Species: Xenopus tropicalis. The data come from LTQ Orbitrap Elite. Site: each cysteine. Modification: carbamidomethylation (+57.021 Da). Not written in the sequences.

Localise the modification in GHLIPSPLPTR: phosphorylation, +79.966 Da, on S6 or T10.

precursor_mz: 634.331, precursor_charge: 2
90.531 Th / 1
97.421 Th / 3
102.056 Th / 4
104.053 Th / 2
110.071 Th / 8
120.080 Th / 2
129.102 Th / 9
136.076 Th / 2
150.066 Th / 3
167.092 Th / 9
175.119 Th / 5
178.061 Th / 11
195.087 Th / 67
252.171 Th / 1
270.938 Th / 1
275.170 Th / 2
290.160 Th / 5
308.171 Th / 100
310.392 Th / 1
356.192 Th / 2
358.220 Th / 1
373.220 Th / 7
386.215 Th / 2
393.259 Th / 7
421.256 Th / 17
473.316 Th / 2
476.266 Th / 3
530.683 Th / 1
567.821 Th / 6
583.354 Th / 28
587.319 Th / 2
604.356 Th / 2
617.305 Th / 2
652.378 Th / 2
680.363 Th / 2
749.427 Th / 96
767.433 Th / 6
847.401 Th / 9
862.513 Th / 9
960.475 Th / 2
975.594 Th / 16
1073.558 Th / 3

The position is S6, as in GHLIPS[Phospho]PLPTR. Take y3 at 373.220 and y5 at 583.354: this evidence fits S6 and not T10.

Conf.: 99%
Peaks accounted for:
imm. H 110.071
a2 167.092
y1 175.119
b2 195.087
b3-18 290.160
b3 308.171
y3-17 356.192
y3 373.220
a4 393.259
b4 421.256
y5 583.354
b6-98 587.319
y6-98 652.378
y7-98 749.427
y7 847.401
y8-98 862.513
y8 960.475
y9-98 975.594
y9 1073.558